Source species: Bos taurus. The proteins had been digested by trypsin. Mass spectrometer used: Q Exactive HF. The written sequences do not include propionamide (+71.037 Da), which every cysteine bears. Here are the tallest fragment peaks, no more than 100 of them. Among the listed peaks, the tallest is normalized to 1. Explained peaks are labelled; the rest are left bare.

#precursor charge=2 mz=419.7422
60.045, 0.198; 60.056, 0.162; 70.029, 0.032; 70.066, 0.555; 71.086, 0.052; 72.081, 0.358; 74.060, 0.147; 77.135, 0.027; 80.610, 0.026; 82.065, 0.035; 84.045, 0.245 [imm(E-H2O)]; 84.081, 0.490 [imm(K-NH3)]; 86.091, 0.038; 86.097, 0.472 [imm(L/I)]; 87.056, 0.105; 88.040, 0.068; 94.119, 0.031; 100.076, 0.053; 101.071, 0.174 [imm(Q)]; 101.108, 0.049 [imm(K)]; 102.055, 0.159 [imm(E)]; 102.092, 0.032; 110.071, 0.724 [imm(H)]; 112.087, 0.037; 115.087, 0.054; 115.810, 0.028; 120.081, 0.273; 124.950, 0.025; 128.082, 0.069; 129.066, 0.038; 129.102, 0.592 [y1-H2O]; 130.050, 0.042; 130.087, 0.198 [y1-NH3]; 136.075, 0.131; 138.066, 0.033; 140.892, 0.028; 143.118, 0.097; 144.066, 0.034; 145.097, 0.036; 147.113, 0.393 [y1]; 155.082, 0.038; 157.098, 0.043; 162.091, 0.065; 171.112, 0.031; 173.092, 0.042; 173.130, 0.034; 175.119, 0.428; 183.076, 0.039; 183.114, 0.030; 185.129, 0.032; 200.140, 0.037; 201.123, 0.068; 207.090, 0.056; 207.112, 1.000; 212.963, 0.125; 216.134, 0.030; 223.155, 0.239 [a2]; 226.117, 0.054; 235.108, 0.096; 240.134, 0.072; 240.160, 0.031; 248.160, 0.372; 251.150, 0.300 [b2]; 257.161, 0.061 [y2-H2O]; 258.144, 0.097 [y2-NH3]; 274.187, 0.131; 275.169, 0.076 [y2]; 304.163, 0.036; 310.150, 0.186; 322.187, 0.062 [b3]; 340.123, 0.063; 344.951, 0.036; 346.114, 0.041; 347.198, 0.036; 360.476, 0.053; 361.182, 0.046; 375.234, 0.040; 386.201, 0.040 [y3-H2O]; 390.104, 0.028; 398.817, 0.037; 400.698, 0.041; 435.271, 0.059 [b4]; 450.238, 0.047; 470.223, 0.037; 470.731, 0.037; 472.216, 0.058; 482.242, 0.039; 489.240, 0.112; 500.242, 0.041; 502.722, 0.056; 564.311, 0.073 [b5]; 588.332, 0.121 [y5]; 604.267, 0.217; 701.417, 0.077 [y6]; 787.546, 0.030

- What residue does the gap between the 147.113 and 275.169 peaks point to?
  The gap equals 128.056 and corresponds to glutamine (Q), which has a residue mass of 128.059.

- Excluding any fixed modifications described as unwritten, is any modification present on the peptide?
  No reportable modification.

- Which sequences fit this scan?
  HLAIEQK, probability 0.99

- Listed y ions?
  y1, y2, y5 and y6.

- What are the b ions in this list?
  b2, b3, b4 and b5.